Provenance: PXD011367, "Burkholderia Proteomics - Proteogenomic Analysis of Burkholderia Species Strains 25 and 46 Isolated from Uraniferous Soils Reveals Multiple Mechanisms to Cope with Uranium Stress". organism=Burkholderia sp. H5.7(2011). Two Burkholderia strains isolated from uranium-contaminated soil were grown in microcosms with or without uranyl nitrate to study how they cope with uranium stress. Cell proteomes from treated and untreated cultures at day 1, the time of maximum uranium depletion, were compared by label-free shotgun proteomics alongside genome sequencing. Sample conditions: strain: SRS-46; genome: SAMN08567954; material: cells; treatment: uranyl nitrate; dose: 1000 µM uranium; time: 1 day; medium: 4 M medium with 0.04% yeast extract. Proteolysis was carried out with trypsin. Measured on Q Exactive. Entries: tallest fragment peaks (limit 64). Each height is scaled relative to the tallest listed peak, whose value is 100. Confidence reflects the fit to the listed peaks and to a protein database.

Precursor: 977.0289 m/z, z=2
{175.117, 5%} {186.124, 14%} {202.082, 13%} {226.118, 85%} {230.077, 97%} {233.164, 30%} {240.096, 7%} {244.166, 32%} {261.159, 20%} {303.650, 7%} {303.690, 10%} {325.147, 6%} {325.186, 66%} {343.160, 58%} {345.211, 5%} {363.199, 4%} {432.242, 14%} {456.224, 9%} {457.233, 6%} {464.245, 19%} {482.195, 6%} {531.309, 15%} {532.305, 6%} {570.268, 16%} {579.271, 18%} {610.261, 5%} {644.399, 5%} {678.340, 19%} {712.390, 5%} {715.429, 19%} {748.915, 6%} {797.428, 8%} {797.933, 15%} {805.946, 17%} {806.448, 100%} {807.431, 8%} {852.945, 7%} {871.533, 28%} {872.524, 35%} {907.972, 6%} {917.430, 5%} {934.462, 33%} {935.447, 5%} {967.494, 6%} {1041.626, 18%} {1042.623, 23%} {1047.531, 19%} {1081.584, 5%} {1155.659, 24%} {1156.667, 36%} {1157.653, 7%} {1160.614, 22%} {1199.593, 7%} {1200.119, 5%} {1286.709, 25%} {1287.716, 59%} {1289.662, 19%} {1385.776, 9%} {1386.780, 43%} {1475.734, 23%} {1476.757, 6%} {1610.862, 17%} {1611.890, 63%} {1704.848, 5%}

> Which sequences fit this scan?
NDIPQVMNGLGVAIVSTPK
ID confidence: almost certain
Alternatives: -

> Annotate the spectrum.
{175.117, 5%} [?] {186.124, 14%} [?] {202.082, 13%} [a2+] {226.118, 85%} [?] {230.077, 97%} [b2+] {233.164, 30%} [?] {240.096, 7%} [?] {244.166, 32%} [y2+] {261.159, 20%} [?] {303.650, 7%} [?] {303.690, 10%} [?] {325.147, 6%} [b3-H2O+] {325.186, 66%} [internal PQV] {343.160, 58%} [b3+] {345.211, 5%} [y3+] {363.199, 4%} [?] {432.242, 14%} [y4+] {456.224, 9%} [internal PQVM] {457.233, 6%} [?] {464.245, 19%} [?] {482.195, 6%} [?] {531.309, 15%} [y5+] {532.305, 6%} [?] {570.268, 16%} [internal PQVMN] {579.271, 18%} [?] {610.261, 5%} [?] {644.399, 5%} [y6+] {678.340, 19%} [?] {712.390, 5%} [?] {715.429, 19%} [y7+] {748.915, 6%} [y15-NH3++] {797.428, 8%} [y16-NH3++] {797.933, 15%} [y16-NH3++ M+1] {805.946, 17%} [y16++] {806.448, 100%} [?] {807.431, 8%} [?] {852.945, 7%} [?] {871.533, 28%} [y9+] {872.524, 35%} [?] {907.972, 6%} [?] {917.430, 5%} [?] {934.462, 33%} [?] {935.447, 5%} [?] {967.494, 6%} [?] {1041.626, 18%} [y11+] {1042.623, 23%} [y11+ M+1] {1047.531, 19%} [?] {1081.584, 5%} [?] {1155.659, 24%} [y12+] {1156.667, 36%} [?] {1157.653, 7%} [?] {1160.614, 22%} [?] {1199.593, 7%} [?] {1200.119, 5%} [?] {1286.709, 25%} [y13+] {1287.716, 59%} [?] {1289.662, 19%} [?] {1385.776, 9%} [y14+] {1386.780, 43%} [?] {1475.734, 23%} [?] {1476.757, 6%} [?] {1610.862, 17%} [y16+] {1611.890, 63%} [?] {1704.848, 5%} [?]

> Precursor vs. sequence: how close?
Using the theoretical m/z of 977.0273, one obtains an error of +1.6 ppm.

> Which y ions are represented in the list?
y2, y3, y4, y5, y6, y7, y9, y11, y12, y13, y14 and y16.